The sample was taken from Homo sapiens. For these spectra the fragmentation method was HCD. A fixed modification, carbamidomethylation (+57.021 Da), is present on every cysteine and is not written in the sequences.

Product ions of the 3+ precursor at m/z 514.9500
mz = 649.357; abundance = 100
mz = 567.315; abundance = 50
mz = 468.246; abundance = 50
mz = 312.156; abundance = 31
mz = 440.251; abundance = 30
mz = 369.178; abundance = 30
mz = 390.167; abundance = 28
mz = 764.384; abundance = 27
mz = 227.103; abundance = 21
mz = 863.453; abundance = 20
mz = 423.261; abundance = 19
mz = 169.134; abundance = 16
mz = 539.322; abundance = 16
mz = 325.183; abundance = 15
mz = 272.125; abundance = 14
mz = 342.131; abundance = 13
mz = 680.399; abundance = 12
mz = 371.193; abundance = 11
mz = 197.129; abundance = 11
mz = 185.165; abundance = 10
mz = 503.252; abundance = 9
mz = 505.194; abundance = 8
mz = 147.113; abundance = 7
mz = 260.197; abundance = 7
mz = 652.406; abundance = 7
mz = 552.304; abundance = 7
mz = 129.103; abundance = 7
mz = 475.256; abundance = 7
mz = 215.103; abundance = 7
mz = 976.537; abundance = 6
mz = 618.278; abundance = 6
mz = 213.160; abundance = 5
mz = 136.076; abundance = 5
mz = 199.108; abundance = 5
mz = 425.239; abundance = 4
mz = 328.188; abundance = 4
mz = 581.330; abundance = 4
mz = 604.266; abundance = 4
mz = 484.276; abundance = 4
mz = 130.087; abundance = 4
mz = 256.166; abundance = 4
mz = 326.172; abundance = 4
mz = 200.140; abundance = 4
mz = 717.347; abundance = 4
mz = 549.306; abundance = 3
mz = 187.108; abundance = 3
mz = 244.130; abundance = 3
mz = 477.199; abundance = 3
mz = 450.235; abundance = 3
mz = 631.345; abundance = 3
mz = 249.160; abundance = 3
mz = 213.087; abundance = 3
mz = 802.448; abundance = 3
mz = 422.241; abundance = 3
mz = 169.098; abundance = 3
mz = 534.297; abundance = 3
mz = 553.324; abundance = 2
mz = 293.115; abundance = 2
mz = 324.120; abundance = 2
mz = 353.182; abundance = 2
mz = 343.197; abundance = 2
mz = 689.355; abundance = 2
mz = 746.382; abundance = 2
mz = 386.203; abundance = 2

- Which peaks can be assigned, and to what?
  147.11 (y1 +K), 260.20 (y2 +L), 423.26 (y3 +Y), 552.30 (y4 +E), 649.36 (y5 +P), 325.18 (y5^2+), 764.38 (y6 +D), 863.45 (y7 +V), 976.54 (y8 +L), 197.13 (b2 +PV), 312.16 (b3 +D), 369.18 (b4 +G), 468.25 (b5 +V), 567.32 (b6 +V), 680.40 (b7 +L), 129.10 (y1-H2O), 130.09 (y1-NH3), 534.30 (y4-H2O), 631.35 (y5-H2O), 450.24 (b5-H2O), 549.31 (b6-H2O), 169.13 (a2), 440.25 (a5), 539.32 (a6), 652.41 (a7), 185.17 (internal-VL-CO), 187.11 (internal-VD-CO), 199.11 (internal-PE-CO), 213.09 (internal-DP), 213.16 (internal-VL), 215.10 (internal-VD), 227.10 (internal-PE), 256.17 (internal-GVV), 272.13 (internal-VDG), 293.12 (internal-EY), 324.12 (internal-DPE-H2O), 328.19 (internal-LVD), 342.13 (internal-DPE), 371.19 (internal-VDGV), 390.17 (internal-PEY), 425.24 (internal-LVDP), 503.25 (internal-PEYL), 505.19 (internal-DPEY), 136.08 (Y immonium)

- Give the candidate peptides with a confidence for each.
  * PVDGVVLVDPEYLK (confidence 90%)

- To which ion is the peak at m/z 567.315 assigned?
  What appears at m/z 567.315 is b6, namely the first 6 residues (PVDGVV), charge 1+.